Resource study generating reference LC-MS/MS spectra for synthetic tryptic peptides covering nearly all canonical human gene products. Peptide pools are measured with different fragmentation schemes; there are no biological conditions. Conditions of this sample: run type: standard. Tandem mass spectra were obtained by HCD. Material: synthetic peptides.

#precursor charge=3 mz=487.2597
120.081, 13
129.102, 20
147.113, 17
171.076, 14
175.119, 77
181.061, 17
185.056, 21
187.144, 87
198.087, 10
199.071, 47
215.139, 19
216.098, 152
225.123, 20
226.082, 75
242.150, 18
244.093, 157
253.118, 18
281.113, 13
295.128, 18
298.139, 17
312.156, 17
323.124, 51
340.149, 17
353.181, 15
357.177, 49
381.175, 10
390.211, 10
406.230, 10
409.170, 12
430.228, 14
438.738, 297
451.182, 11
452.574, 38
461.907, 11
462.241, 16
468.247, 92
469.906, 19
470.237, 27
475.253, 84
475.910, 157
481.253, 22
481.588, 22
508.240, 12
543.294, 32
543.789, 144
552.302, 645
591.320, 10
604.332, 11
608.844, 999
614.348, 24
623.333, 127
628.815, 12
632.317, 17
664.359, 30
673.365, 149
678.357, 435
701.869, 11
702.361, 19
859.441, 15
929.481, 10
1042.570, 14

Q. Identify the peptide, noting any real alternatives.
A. NELQVPRSFVDR
Confidence in the match: near certain

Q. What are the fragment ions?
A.
imm. F 120.08
y1 175.12
a2 216.10
b2-H2O 226.08
int(LQ) 242.15
b2 244.09
b3-NH3 340.15
b3 357.18
y6++ 390.21
y10+++ 406.23
y7-NH3++ 430.23
y7++ 438.74
p-H2O+++ 481.25
p-NH3+++ 481.59
y9-H2O++ 543.29
y9-NH3++ 543.79
y9++ 552.30
y10++ 608.84
y11-H2O++ 664.36
y11++ 673.37
int(PRSFVD) 702.36
y7-NH3 859.44